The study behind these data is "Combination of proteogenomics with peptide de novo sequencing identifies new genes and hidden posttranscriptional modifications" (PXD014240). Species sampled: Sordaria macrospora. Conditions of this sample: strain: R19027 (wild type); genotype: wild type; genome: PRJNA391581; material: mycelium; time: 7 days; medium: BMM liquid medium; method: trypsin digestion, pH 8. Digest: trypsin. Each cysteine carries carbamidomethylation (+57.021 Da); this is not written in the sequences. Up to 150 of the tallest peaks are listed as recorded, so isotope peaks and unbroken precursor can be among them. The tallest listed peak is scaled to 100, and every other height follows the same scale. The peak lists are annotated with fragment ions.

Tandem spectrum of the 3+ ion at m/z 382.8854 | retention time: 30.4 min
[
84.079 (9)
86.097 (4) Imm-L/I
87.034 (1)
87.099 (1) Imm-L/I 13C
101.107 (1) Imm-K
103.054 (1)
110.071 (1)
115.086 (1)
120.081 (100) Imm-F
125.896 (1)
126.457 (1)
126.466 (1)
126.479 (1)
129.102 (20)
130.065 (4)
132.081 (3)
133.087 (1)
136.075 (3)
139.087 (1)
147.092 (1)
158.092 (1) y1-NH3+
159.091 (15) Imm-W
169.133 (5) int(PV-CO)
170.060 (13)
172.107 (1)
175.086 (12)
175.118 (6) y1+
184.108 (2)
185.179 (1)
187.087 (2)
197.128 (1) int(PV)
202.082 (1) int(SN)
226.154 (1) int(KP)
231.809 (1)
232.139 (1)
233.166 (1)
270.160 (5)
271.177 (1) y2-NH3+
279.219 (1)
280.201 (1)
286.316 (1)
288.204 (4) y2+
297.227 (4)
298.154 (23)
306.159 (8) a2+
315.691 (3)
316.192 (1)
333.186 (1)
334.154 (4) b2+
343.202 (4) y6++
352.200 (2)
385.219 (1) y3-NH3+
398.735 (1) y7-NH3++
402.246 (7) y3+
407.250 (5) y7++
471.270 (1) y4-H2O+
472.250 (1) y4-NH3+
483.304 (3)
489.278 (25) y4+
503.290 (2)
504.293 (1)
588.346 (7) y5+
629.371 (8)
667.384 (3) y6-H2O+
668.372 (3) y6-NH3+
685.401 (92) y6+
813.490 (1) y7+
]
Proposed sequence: FWKPVSNIR
Posterior probability: 99%
Calculated monoisotopic mass: 1145.6346 Da
Explained intensity: 70%
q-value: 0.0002
Protein's organism: Sordaria macrospora
Observed mass: 1145.634 Da
Residues whose order the peaks leave open: F1-W2